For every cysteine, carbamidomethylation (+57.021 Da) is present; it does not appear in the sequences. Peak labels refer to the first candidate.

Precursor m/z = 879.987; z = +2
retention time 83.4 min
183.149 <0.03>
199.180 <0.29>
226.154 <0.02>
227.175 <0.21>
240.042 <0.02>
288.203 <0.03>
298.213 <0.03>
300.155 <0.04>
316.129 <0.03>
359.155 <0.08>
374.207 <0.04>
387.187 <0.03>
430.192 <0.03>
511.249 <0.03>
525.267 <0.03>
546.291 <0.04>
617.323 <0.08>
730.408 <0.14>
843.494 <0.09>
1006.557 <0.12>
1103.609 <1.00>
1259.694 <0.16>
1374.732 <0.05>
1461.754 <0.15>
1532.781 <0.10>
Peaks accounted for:
m/z 288.20: y2 +LR
m/z 546.29: y4 +EE
m/z 617.32: y5 +A
m/z 730.41: y6 +L
m/z 843.49: y7 +I
m/z 1006.56: y8 +Y
m/z 1103.61: y9 +P
m/z 1259.69: y10 +K[+27.9949]
m/z 1374.73: y11 +D
m/z 1461.75: y12 +S
m/z 1532.78: y13 +A
m/z 227.18: b2 +IL
m/z 298.21: b3 +A
m/z 199.18: a2
m/z 359.16: internal SDK[+27.9949]
m/z 374.21: internal PYI
m/z 387.19: internal LASD
m/z 430.19: internal ASDK[+27.9949]
Putative peptide: ILASDK[+27.9949]PYILAEELR
Assignment confidence: high, 90%
Alternatives: none
Formula: C80H131N19O25; Monoisotopic mass: 1757.9564 Da; Backbone bonds with an ion: 11 of 14; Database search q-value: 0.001; Source protein: Alpha-actinin-2 (Actn2, Q9JI91); Protein positions: 837-851; Protein's organism: Mus musculus; Order not fixed by the main ion series: L14-R15

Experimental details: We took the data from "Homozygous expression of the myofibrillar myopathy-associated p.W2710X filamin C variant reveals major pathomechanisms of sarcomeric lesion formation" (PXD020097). Species: Mus musculus. Sample conditions: material: soleus muscle fiber sarcoplasm, laser-microdissected; extract: tryptic digest. The protein sample was treated with trypsin for digestion. MS instrument: Q Exactive.